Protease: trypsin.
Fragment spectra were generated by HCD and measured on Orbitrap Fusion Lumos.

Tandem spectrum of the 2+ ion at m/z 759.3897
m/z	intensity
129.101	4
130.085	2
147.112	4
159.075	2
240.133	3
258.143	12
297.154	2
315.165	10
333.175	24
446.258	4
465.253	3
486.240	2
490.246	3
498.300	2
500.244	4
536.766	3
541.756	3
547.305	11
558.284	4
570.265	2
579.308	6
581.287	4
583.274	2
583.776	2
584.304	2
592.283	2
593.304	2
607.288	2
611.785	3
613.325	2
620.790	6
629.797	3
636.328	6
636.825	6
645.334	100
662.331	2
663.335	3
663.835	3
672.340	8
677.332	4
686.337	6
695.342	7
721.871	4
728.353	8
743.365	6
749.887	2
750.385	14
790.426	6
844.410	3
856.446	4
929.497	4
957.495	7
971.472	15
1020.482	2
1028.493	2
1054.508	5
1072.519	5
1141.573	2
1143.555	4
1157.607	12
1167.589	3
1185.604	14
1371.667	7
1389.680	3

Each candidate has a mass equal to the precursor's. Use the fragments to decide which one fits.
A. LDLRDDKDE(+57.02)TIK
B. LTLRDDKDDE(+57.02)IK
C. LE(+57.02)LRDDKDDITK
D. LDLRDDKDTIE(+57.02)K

Final answer: D, LDLRDDKDTIE(+57.02)K.

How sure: 90%
Fragment assignments: y1 +K (147.112) | y2 +E(+57.02) (333.175) | y3 +I (446.258) | y4 +T (547.305) | y5 +D (662.331) | y6 +K (790.426) | y8 +DD (1020.482) | y10 2+ +LR (645.334) | b4 (498.300) | b5 +D (613.325) | b6 +D (728.353) | b7 +K (856.446) | b8 +D (971.472) | b8 2+ (486.240) | b9 +T (1072.519) | b9 2+ (536.766) | b10 +I (1185.604) | b10 2+ (593.304) | b11 +E(+57.02) (1371.667) | b11 2+ (686.337) | y1-H2O (129.101) | y1-NH3 (130.085) | y2-H2O (315.165) | y10-H2O 2+ (636.328) | y10-NH3 2+ (636.825) | b9-H2O (1054.508) | b10-H2O (1167.589) | b10-H2O 2+ (584.304) | b11-H2O 2+ (677.332) | a10 (1157.607) | prec-H2O 2+ (750.385) | internal DLRD (500.244)